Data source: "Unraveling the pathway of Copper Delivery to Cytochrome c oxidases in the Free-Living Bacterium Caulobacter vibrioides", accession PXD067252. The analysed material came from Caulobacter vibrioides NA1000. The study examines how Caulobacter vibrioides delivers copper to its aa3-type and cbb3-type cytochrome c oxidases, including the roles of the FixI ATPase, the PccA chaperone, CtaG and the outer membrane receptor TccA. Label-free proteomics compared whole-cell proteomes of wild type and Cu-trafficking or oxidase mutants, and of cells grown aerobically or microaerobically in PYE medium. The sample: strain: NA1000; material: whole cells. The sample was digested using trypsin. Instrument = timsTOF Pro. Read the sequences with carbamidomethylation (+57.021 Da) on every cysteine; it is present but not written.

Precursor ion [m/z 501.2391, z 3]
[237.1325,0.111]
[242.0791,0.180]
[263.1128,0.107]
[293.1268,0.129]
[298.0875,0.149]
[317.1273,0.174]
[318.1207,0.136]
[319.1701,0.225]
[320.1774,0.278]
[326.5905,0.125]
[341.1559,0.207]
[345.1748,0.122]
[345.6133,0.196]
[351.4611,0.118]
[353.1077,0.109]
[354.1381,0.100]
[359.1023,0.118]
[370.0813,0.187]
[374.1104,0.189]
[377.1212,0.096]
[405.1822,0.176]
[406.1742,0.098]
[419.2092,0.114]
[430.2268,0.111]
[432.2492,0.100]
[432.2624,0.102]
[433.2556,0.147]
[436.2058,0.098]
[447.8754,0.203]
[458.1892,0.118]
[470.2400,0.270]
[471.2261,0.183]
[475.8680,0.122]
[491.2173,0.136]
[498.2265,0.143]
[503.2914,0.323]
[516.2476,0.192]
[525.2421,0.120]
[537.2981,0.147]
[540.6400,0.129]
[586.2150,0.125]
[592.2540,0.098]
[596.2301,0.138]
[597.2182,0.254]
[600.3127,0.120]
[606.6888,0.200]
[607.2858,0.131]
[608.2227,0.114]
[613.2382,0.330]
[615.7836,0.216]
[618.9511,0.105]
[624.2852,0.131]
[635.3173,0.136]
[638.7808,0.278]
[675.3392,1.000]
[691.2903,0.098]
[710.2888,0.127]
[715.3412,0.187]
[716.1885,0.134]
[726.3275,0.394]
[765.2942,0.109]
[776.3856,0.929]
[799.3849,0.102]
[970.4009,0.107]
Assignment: VHSECLTGDALGSR
Confidence: firm
PTMs: only the fixed ones
Molecular formula: C60H100N20O23S
Theoretical neutral mass: 1500.6991 Da
Error: -2.4 ppm
Matched intensity: 35%
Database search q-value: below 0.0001
Protein: Multifunctional fusion protein (ribA, A0A0H3C6U2)
Protein positions: 251-264
Organism: Caulobacter vibrioides
Residues the ladder does not order: V1-H2, S3-C5, G8-D9, A10-L11, G12-R14
Annotation:
319.1701 → y3 +GSR
503.2914 → y5 +AL
675.3392 → y7 +GD
776.3856 → y8 +T
237.1325 → b2 +VH
613.2382 → b5 +SEC
726.3275 → b6 +L
600.3127 → y6-H2O
516.2476 → y10-H2O^2+
624.2852 → y12-H2O^2+
405.1822 → b7-H2O^2+
354.1381 → internal HSE